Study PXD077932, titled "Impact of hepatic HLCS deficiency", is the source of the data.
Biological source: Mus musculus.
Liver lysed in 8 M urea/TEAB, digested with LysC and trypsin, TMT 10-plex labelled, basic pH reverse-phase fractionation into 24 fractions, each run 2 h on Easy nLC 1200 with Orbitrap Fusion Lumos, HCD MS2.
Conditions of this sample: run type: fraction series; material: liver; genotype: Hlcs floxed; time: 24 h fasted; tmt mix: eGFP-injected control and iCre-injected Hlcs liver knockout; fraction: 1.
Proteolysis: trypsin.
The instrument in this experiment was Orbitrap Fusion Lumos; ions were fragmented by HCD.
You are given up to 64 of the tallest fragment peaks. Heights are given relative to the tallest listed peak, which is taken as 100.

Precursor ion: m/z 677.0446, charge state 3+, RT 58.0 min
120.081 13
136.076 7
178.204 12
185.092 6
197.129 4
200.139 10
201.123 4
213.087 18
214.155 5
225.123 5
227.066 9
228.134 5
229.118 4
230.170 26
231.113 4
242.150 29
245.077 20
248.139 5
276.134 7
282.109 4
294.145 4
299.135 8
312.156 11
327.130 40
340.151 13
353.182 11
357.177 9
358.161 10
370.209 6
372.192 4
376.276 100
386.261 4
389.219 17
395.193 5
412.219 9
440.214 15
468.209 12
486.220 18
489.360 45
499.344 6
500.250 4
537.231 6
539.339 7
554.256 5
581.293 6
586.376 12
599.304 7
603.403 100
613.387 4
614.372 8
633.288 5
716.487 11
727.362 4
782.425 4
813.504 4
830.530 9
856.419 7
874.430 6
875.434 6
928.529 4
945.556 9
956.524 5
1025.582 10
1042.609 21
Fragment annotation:
imm(F): 120.08
int. PD-CO: 185.09
int. NI-CO: 200.14
int. DI-CO: 201.12
int. PD: 213.09
int. IQ-CO: 214.16
b(2)-H2O: 227.07
int. NI: 228.13
int. DI: 229.12
intact tag: 230.17
int. IQ: 242.15
b(2): 245.08
int. QF-CO: 248.14
int. QF: 276.13
int. PDN: 327.13
b(3)-H2O: 340.15
int. DIQ: 357.18
b(3): 358.16
int. QIQ: 370.21
y(1): 376.28
int. IQF: 389.22
int. LPDN: 440.21
b(4)-H2O: 468.21
b(4): 486.22
y(2): 489.36
int. PDNIN: 554.26
b(5)-H2O: 581.29
y(3)-NH3: 586.38
b(5): 599.30
y(3): 603.40
y(4): 716.49
b(6): 727.36
y(5)-NH3: 813.50
y(5): 830.53
b(7)-H2O: 856.42
b(7): 874.43
b(7) 13C: 875.43
y(6)-NH3: 928.53
y(6): 945.56
y(7)-NH3: 1025.58
y(7): 1042.61
Match: EDIQIQFLPDNINIK(+229.16)
Confidence in the match: confident
Mods: a TMT 6/10/11-plex tag on K15; Error: +1.2 ppm; Explained intensity: 83%; Bonds covered: 13 of 14; Residues whose order the peaks leave open: E1-D2